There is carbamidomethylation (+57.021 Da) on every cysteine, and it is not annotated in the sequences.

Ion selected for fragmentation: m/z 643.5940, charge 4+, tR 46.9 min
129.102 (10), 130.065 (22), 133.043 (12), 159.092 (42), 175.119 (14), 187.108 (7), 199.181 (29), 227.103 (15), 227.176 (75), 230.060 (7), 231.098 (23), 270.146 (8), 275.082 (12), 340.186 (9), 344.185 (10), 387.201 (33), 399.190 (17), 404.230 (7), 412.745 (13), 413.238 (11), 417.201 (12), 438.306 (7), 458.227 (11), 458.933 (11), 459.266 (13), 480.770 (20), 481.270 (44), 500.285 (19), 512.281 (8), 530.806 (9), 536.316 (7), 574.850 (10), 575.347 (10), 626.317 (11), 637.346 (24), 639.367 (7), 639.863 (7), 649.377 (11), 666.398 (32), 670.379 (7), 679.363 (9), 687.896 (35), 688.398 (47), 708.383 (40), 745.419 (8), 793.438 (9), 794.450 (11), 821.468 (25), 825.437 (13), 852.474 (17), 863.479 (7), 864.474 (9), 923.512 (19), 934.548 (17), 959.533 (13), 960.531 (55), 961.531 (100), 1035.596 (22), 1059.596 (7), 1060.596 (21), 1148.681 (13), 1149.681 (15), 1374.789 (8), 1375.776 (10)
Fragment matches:
y1	175.119
y3	387.201
y4	500.285
y5	637.346
y6	708.383
y7	821.468
y8	934.548
y9	1035.596
y10	1148.681
y10^2+	574.850
y11^2+	639.367
y12	1374.789
y12^2+	687.896
y12^3+	458.933
b4	438.306
b6	666.398
b7	852.474
b8	923.512
y8-NH3^2+	459.266
b6-NH3	649.377
int. PEL	340.186
int. ELT	344.185
Imm-C(cam)	133.043
Imm-W	159.092
y10^2+ isotope	575.347
y11^2+ isotope	639.863
y12^2+ isotope	688.398
y10 isotope	1149.681
Likeliest peptide: KPLVNNWACNPELTLIAHLPDR
Est. probability: 0.99
Elemental formula: C115H183N33O32S | Cleavages seen: 15 of 21 | Organism: Mus musculus | Measured neutral mass: 2570.347 Da

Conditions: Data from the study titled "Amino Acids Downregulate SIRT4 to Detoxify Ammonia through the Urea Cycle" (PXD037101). Source organism: Mus musculus. Enzymatic digestion was performed using trypsin. Acquisition details: instrument Orbitrap Fusion Lumos, fragmentation HCD.